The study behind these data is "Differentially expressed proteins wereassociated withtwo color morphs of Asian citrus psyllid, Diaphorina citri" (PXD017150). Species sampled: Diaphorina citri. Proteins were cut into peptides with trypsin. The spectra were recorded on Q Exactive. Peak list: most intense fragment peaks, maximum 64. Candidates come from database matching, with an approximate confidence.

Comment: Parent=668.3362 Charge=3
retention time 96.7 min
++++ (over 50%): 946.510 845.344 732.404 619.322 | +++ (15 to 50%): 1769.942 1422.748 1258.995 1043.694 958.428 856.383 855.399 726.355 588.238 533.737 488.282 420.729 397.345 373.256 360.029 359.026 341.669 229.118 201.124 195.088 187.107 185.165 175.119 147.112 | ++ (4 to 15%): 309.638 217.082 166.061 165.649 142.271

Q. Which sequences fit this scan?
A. GHYTEGAELVDVIMDVVR
P(correct): 99%

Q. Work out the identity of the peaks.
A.
y_1+: 175.12
b_2+: 195.09
y_3+: 373.26
y_4+: 488.28
b_5+: 588.24
y_5+: 619.32
y_6+: 732.40
b_8+: 845.34
y_8+: 946.51
b_9+: 958.43

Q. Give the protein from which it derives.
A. Tubulin beta chain (LOC103506000, A0A1S3CVJ1), residues 104 to 121.

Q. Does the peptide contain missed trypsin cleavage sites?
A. Missed sites: 0.